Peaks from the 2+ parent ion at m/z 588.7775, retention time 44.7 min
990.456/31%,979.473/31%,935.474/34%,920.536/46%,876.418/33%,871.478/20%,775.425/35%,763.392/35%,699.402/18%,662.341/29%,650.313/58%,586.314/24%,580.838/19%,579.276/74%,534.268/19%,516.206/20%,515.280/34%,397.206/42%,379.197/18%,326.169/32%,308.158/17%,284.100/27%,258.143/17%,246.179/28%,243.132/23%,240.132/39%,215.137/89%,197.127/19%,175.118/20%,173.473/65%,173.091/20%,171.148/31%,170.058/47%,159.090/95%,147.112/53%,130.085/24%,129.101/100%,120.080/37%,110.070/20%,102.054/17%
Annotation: y1+ (147.112), y4+ (534.268), y7+ (876.418), y8+ (990.456), y1-H2O+ (129.101), y1-NH3+ (130.085), y2-NH3+ (258.143), b2-NH3+ (284.100), W immonium (159.090)
Best match: WNDNLC(cam)VQK (very strong, 99%)
Formula: C50H77N15O16S
Theoretical neutral mass: 1175.5393 Da
Mass error: +0.9 ppm
Bonds covered: 4 of 8
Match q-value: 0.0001
Order not fixed by the main ion series: D3-L5, C6-Q8

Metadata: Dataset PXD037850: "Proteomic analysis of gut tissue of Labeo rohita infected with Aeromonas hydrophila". The sample is from Labeo rohita. Conditions of this sample: material: intestine tissue; treatment: vehicle (PBS injection); time: 48 hours post infection. Enzyme: trypsin. The instrument was Orbitrap Fusion, and the fragmentation method was HCD.